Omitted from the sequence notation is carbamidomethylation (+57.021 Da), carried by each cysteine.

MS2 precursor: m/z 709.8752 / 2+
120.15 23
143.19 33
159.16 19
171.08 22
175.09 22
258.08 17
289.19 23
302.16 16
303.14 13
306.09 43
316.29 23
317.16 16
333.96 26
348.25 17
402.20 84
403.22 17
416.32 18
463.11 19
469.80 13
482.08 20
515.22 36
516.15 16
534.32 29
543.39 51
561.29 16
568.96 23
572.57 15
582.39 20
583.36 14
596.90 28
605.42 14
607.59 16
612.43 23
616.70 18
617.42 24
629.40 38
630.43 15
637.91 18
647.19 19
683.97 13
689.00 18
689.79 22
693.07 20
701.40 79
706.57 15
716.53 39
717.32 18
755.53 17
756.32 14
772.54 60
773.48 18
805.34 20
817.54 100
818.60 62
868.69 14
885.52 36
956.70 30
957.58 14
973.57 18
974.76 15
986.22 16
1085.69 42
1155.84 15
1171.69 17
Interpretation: WFEAIAERPATK, 0.99
Calculated mass: 1417.7354 Da
Error: +0.3 ppm
Share of listed intensity explained: 33%
Bond coverage: 7 of 11
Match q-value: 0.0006
Neutral mass: 1417.736 Da
Stretches of unproven order: W1-F2, A6-E7, P9-A10, T11-K12
Annotation: 120.15 F immonium, 302.16 y3-NH3, 306.09 a2, 316.29 b2-H2O, 416.32 y4, 463.11 b3, 534.32 b4, 543.39 y10++, 572.57 y5, 629.40 b5-H2O, 630.43 b5-H2O iso1, 647.19 b5, 755.53 y7-NH3, 772.54 y7, 773.48 y7 iso1, 885.52 y8, 956.70 y9, 957.58 y9 iso1, 1085.69 y10, 1171.69 b10

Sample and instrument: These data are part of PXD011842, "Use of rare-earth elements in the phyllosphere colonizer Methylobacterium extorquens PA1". Source organism: Methylorubrum extorquens PA1. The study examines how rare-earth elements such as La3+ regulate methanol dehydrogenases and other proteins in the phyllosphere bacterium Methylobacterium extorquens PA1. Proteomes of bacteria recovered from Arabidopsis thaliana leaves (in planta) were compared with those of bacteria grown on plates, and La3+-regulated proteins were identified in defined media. Conditions of this sample: strain: PA1; material: bacterial cells; setting: in planta (Arabidopsis thaliana phyllosphere). Cleaved with trypsin. Tandem mass spectra were obtained on Orbitrap Fusion by means of HCD fragmentation. The fragment scans are low resolution (about ±0.5 m/z).